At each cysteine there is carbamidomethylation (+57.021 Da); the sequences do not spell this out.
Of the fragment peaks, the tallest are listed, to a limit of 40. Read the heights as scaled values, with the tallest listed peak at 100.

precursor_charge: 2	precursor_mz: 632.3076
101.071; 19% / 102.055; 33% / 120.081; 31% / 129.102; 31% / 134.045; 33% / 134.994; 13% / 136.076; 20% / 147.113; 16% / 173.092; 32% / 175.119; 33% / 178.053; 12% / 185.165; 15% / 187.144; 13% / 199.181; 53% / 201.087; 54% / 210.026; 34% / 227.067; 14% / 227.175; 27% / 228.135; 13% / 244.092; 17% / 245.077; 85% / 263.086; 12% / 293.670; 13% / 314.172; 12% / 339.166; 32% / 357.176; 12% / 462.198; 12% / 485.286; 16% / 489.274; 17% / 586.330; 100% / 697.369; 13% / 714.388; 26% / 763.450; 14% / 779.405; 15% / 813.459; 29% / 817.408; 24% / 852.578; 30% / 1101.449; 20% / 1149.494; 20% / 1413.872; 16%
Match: LIEAFNEIAED
Estimated confidence: 75%
Neutral mass: 1262.601 Da
Peak annotations:
134.05 → y(1)
263.09 → y(2)
227.18 → b(2)
817.41 → b(7)
245.08 → y(2)-H2O
199.18 → a(2)
314.17 → int IEA
339.17 → int NEI-H2O
357.18 → int NEI
462.20 → int EAFN
102.06 → E immonium
120.08 → F immonium

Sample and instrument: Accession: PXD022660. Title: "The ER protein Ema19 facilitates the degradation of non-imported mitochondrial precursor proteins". The study's record names Chlamydomonas reinhardtii and Saccharomyces cerevisiae. Sample conditions: material: cell lysate; medium: full medium with 2% glucose; extract: GFP-Trap co-immunoprecipitation, on-bead tryptic digest. The peptides result from digestion with trypsin. These spectra were measured on Q Exactive HF. Where isotope peaks gave a fragment's charge, it was converted to its singly charged m/z.